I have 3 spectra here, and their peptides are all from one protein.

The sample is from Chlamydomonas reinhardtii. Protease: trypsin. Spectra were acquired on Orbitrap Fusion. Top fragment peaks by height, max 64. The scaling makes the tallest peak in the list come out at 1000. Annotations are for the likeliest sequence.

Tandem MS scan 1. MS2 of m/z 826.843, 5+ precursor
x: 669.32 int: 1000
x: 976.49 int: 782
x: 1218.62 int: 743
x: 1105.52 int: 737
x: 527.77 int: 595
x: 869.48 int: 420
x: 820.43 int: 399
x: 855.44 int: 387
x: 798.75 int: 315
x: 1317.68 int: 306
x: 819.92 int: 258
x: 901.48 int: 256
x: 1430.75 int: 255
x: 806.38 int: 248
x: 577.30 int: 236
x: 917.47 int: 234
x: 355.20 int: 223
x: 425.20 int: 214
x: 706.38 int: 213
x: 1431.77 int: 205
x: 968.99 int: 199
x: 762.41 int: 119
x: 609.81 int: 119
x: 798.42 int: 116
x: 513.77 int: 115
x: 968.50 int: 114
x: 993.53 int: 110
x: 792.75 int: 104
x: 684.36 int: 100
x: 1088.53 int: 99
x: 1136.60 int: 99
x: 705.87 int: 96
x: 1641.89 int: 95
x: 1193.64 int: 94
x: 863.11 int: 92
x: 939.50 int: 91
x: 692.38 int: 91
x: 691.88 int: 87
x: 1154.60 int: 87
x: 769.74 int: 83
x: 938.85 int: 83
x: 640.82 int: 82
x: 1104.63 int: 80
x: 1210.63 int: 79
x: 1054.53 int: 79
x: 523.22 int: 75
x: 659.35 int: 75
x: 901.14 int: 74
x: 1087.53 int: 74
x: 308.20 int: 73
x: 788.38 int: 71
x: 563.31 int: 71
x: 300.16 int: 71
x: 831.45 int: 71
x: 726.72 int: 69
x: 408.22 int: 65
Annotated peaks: 425.20 (y(3)), 669.32 (y(5)), 806.38 (y(6)), 976.49 (y(8)), 1105.52 (y(9)), 1218.62 (y(10)), 609.81 (y(10)(2+)), 1317.68 (y(11)), 659.35 (y(11)(2+)), 1430.75 (y(12)), 869.48 (y(15)(2+)), 831.45 (y(22)(3+)), 917.47 (b(8)), 1054.53 (b(9)), 527.77 (b(9)(2+)), 577.30 (b(10)(2+)), 705.87 (b(13)(2+)), 762.41 (b(14)(2+)), 819.92 (b(15)(2+)), 855.44 (b(16)(2+)), 968.50 (b(18)(2+)), 798.42 (b(22)(3+)), 863.11 (b(24)(3+)), 788.38 (y(6)-H2O), 1087.53 (y(9)-H2O), 968.99 (y(17)-NH3(2+)), 640.82 (b(12)-NH3(2+)), 300.16 (internal IDA), 308.20 (internal PPI), 355.20 (internal PEK), 523.22 (internal PFYD), 798.75 (b(22)(3+)+i), 820.43 (b(15)(2+)+i), 1088.53 (y(9)-H2O+i)
Top hit: SVDKPIYNHVSGLIDAPEKIESPPILVIEGLHPFYDK, probability 99%

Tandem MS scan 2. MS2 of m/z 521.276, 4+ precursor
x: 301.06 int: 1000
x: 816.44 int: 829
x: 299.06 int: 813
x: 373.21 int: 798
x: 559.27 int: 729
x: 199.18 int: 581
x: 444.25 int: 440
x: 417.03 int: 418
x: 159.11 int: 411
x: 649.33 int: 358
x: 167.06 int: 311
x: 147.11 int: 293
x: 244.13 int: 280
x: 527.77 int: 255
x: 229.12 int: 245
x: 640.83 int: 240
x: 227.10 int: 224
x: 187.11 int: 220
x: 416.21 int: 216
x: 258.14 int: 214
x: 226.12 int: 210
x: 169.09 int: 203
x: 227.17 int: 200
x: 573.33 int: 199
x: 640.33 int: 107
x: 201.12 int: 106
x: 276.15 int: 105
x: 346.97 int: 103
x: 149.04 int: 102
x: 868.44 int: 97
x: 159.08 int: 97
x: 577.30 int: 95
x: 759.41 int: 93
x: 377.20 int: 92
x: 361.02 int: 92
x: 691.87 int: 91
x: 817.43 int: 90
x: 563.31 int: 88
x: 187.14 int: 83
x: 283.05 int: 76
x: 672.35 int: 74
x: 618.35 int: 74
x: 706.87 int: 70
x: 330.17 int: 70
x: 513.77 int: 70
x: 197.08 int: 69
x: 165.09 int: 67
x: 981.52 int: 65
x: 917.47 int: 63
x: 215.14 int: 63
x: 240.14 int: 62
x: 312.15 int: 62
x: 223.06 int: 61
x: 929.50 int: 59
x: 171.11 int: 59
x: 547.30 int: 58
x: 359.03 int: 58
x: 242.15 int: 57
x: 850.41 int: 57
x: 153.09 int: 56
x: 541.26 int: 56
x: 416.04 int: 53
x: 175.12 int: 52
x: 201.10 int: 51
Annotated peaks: 147.11 (y(1)), 276.15 (y(2)), 373.21 (y(3)), 444.25 (y(4)), 559.27 (y(5)), 672.35 (y(6)), 640.33 (y(12)(2+)), 187.11 (b(2)), 917.47 (b(8)), 527.77 (b(9)(2+)), 577.30 (b(10)(2+)), 649.33 (b(12)(2+)), 258.14 (y(2)-H2O), 541.26 (y(5)-H2O), 159.11 (a(2)), 226.12 (internal VSG-H2O), 244.13 (internal VSG)
Top hit: SVDKPIYNHVSGLIDAPEK, probability 99%

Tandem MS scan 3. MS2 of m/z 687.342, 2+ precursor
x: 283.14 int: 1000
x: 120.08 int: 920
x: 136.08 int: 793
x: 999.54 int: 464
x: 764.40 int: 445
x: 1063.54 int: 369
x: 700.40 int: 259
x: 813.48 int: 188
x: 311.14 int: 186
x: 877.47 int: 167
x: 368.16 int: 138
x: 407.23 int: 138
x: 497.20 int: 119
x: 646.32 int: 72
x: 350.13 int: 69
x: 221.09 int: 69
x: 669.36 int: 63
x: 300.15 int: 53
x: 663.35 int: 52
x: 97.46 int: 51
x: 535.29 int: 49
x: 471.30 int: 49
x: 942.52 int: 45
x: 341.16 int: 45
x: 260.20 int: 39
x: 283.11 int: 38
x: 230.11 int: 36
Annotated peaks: 260.20 (y(2)), 407.23 (y(3)), 535.29 (y(4)), 663.35 (y(5)), 764.40 (y(6)), 877.47 (y(7)), 1063.54 (y(9)), 311.14 (b(2)), 368.16 (b(3)), 497.20 (b(4)), 646.32 (y(5)-NH3), 700.40 (y(6)-CH4SO), 813.48 (y(7)-CH4SO), 942.52 (y(8)-CH4SO), 999.54 (y(9)-CH4SO), 283.14 (a(2)), 221.09 (internal YG), 230.11 (internal TQ), 300.15 (internal GEI), 350.13 (internal YGE), 120.08 (imm. F), 136.08 (imm. Y)
Top hit: FYGEITQQM(+15.99)LK, probability 99%

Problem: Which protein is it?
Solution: Phosphoribulokinase, chloroplastic (PRKA, P19824).

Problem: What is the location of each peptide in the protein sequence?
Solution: SVDKPIYNHVSGLIDAPEK (128-146), SVDKPIYNHVSGLIDAPEKIESPPILVIEGLHPFYDK (128-164), FYGEITQQMLK (328-338).

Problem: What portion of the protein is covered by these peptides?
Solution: Together they cover 48 out of 375 residues (13%).